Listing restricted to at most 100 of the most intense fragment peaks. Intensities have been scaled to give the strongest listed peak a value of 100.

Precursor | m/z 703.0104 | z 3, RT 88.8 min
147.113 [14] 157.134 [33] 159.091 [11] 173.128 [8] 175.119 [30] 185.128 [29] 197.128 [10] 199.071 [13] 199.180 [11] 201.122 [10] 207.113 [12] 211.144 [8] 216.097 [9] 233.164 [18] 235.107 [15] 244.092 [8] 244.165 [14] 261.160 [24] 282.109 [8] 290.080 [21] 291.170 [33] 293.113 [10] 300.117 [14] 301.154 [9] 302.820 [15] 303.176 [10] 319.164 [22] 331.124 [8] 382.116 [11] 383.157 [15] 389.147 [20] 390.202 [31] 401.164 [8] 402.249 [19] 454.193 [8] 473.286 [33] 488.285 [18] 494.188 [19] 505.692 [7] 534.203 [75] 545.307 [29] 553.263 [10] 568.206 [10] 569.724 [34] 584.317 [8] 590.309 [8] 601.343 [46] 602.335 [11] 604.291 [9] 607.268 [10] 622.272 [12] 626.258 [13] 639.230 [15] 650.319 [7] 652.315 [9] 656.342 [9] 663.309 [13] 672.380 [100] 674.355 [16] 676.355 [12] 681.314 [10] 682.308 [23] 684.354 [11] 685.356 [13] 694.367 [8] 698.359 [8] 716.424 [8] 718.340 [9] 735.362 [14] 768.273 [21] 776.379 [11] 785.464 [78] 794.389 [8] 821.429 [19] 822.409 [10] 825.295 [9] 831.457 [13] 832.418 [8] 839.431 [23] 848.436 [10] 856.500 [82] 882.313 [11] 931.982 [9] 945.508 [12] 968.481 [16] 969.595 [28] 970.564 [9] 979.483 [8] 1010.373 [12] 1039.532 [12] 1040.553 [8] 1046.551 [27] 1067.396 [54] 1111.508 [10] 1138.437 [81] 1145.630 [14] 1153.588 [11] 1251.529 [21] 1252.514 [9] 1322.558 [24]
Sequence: C(pyrocam)THWAEGGQGALALAQAVQR
Match probability: 75%
Runners-up: other - 25%
Measured neutral mass: 2106.009 Da
Labelled peaks:
m/z 672.380: y6
m/z 856.500: y8
m/z 1138.437: b11
m/z 785.464: y7
m/z 534.203: b10^2
m/z 1067.396: b10
m/z 601.343: y5
m/z 569.724: b11^2
m/z 157.134: int. AL-CO
m/z 473.286: y4
m/z 175.119: y1
m/z 185.128: int. AL
m/z 969.595: y9
m/z 1322.558: b13
m/z 768.273: b6
m/z 1251.529: b12
m/z 402.249: y3
m/z 639.230: b5
m/z 626.258: b12^2
m/z 1010.373: b9
m/z 882.313: b8
m/z 382.116: b3
m/z 159.091: imm(W)
m/z 568.206: b4
m/z 303.176: y2
m/z 931.982: y18^2
m/z 825.295: b7
m/z 244.092: int. EGG
m/z 584.317: y5-NH3
m/z 505.692: b9^2

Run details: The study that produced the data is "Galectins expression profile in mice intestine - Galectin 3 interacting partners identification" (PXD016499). The sample was prepared from Mus musculus. The protease used was trypsin. Fragmentation used: HCD.